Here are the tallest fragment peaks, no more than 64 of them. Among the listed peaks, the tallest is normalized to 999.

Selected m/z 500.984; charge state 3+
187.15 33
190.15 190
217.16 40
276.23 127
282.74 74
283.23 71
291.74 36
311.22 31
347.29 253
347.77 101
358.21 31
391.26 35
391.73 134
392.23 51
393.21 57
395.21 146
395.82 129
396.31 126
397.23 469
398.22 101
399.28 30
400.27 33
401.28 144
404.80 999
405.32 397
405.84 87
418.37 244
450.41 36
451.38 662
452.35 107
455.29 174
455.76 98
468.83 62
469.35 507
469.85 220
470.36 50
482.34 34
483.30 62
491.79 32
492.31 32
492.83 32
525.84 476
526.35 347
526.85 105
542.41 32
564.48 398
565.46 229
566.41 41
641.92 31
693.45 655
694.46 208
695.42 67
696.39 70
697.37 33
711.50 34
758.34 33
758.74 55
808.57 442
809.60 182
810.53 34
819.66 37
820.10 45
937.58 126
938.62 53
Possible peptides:
* [iTRAQ8plex]-LFQPFLK[iTRAQ8plex]: very high
PTMs: an iTRAQ 8-plex tag on the N-terminus and an iTRAQ 8-plex tag on K7
Formula: C60[13C]14H117N15[15N]2O15
Matched intensity: 49%
Backbone bonds with an ion: 6 of 6
Organism: Mus musculus
Measured neutral mass: 1499.930 Da
Residues whose order the peaks leave open: none
Fragment matches: 404.80 = y4^2 | 451.38 = y1 | 693.45 = b3 | 525.84 = b6^2 | 808.57 = y4 | 564.48 = y2 | 347.29 = b3^2 or y3-18^2 | 418.37 = b1 | 809.60 = y4+i | 395.82 = b4^2 | 937.58 = b5 | 452.35 = y1+i | 282.74 = y2^2 | 468.83 = y5^2 | 938.62 = b5+i | 711.50 = y3 | 542.41 = y6^2

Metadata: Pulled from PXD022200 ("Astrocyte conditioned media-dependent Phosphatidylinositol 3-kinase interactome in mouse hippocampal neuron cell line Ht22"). The sample was prepared from Mus musculus. The sample: strain: Ht22; material: cells; extract: PI3K p85 immunoprecipitate; mixed channels: astrocyte conditioned media x3, cell-free media x3, blocking-peptide negative control. Protease for the digest: trypsin. The fragmentation method was CID, and the measurements were made on Orbitrap Fusion. Expect fragment mass errors of up to 0.5 m/z.